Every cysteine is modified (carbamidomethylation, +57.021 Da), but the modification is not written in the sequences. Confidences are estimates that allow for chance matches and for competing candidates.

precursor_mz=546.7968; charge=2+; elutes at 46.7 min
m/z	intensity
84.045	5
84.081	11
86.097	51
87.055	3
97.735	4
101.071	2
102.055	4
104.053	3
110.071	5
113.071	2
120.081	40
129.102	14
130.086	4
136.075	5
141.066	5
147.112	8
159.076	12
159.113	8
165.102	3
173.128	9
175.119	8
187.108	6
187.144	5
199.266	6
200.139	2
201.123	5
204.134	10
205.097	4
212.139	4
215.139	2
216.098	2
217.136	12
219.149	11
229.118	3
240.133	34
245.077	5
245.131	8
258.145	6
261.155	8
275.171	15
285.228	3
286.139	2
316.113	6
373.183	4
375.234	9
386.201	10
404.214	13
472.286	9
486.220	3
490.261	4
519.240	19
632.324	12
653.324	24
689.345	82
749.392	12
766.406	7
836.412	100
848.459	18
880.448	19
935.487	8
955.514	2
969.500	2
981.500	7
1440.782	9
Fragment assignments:
y1 175.119
y3 375.234
y4 472.286
y6 749.392
y7 848.459
b2 245.131
a2 217.136
Imm-L/I 86.097
Imm-N 87.055
Imm-M 104.053
Imm-Y 136.075
Call: MLVYNPSLR [0.99]
Modifications: none; Elemental formula: C49H81N13O13S; Error: -0.6 ppm; Bonds covered: 5 of 8; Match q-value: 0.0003; Source protein: Serine/threonine kinase (A0A3Q0KQK0); Position in protein: 388-396; Organism: Schistosoma mansoni; Observed mass: 1091.579 Da; Order not shown by the fragments: M1-L2, Y4-N5, S7-L8
Probably mixed in: ASVFGLDEAGK, 2+, precursor 547.28. Ions: y1 147.112, b2 159.076, y2 204.134, b3 258.145, y3 275.171, y4 404.214, y5 519.240, y6 632.324, y7 689.345, y8 836.412

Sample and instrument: Sample origin: Schistosoma mansoni. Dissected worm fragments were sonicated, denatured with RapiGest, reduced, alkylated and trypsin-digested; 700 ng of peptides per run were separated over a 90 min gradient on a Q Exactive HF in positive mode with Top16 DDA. Experimental condition: material: esophageal fragment of adult worm; time: adult, 45 days after mouse infection. Digest: trypsin. Acquired on Q Exactive HF.